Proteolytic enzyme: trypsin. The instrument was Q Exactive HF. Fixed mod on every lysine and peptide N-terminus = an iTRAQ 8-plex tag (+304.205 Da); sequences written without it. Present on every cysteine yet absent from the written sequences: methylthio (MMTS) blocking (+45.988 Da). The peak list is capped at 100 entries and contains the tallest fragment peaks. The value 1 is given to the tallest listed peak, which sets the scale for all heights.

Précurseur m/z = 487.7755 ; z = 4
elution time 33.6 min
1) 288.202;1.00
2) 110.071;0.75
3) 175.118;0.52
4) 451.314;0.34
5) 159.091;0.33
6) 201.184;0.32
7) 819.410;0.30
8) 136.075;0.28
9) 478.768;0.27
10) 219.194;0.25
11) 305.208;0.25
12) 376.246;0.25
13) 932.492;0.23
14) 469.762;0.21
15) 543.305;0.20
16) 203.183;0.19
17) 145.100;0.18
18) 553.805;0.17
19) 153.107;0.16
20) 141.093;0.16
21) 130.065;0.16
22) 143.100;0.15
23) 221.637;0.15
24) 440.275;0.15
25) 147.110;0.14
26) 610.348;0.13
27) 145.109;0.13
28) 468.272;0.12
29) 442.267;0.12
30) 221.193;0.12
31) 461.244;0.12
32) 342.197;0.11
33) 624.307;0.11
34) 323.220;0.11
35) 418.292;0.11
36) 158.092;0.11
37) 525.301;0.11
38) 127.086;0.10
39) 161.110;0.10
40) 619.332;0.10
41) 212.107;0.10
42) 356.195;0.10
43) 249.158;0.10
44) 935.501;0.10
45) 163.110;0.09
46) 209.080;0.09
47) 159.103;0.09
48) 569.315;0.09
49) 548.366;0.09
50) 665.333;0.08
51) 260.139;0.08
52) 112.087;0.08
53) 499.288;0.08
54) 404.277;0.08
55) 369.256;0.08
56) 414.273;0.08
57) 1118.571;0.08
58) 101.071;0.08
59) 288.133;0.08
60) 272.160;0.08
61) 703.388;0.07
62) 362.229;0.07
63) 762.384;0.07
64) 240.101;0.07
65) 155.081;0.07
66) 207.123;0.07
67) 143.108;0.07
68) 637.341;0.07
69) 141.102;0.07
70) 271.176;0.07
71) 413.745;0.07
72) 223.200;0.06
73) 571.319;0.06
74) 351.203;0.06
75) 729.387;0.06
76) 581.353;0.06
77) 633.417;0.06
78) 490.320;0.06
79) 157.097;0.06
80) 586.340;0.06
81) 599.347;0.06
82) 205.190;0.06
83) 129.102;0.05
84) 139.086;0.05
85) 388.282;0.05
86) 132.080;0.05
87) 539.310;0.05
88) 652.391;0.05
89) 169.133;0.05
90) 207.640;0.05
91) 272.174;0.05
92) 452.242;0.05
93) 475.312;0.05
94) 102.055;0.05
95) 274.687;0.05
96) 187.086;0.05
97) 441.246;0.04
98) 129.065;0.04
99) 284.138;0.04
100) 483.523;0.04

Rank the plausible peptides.
HTWIGPPQRPADLR, probability 0.99

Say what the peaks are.
175.118 y1; 288.202 y2; 571.319 y5; 525.301 y9++; 553.805 y10++; 610.348 y11++; 703.388 y12++; 442.267 b1; 221.637 b1++; 272.160 b2++; 729.387 b3; 158.092 y1-NH3; 271.176 y2-NH3; 935.501 y8-NH3; 356.195 b3-H2O++; 441.246 b5-H2O++; 414.273 a1; 483.523 p-NH3++++; 665.333 internal PQRPAD; 101.071 immonium Q; 110.071 immonium H; 112.087 immonium R-NH3; 159.091 immonium W

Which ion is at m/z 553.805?
m/z 553.805 is assigned as y10++, that is, the last 10 residues (GPPQRPADLR), charge 2+.

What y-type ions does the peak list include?
y1, y2, y5, y9, y10, y11 and y12.

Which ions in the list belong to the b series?
b1, b2 and b3.